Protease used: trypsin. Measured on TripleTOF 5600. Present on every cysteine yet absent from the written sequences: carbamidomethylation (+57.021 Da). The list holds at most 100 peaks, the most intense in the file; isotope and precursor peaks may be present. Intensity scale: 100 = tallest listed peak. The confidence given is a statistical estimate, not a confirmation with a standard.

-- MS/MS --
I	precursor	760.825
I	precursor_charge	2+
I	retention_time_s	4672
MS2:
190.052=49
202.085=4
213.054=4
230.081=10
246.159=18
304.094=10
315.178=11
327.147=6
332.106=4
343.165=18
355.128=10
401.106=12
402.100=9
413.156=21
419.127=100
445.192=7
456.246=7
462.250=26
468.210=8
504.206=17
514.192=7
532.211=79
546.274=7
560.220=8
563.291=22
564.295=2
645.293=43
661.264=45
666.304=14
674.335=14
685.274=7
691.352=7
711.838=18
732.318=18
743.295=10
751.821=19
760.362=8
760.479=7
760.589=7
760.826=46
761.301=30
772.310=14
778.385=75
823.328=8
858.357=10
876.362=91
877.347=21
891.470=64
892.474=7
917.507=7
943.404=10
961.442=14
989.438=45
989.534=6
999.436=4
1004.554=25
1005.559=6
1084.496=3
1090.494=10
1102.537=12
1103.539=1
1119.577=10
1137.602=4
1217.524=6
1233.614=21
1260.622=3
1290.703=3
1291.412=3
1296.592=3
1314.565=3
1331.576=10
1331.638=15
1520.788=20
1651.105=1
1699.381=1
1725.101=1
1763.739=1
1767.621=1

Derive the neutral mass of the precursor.
1519.635 Da, which is the difference m/z − 1.00728 multiplied by 2.

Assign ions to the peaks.
419.13 [b(3)]; 876.36 [y(7)]; 532.21 [b(4)]; 778.39 [y(7)-H3PO4]; 891.47 [y(8)-H3PO4]; 190.05 [b(1)]; 760.83 [precursor++]; 989.44 [y(8)]; 661.26 [y(5)]; 645.29 [b(5)]; 462.25 [y(4)-H3PO4]; 1004.55 [y(9)-H3PO4]; 563.29 [y(5)-H3PO4]; 1233.61 [y(11)-H3PO4]; 413.16 [y(3)]; 751.82 [precursor-H2O++]; 343.17 [int NDL]; 246.16 [y(2)]; 711.84 [precursor-H3PO4++]; 732.32 [b(6)]; 961.44 [b(8)]; 666.30 [y(11)++]; 772.31 [y(6)-NH3]; 401.11 [b(3)-H2O]; 1102.54 [y(9)]; 315.18 [y(3)-H3PO4]; 943.40 [b(8)-H2O]; 1331.58 [y(11)]; 304.09 [b(2)]; 355.13 [b(3)-CH4SO]; 858.36 [y(7)-H2O]; 1090.49 [b(9)-H2O]; 1119.58 [y(10)-H3PO4]; 402.10 [b(3)-NH3]; 468.21 [b(4)-CH4SO]; 560.22 [y(4)]; 892.47 [y(8)-H3PO4 isotope]; 456.25 [int NDLL]; 514.19 [b(4)-H2O]; 691.35 [y(6)-H3PO4]; 1005.56 [y(9)-H3PO4 isotope]; 1314.57 [y(11)-NH3]; 564.30 [y(5)-H3PO4 isotope]; 1103.54 [y(9) isotope]

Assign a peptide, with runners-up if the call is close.
(ac)-M(ox)NDLLSQTFS(ph)AR 0.99

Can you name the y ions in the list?
y2, y3, y4, y5, y7, y8, y9 and y11.

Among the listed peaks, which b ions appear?
b1, b2, b3, b4, b5, b6 and b8.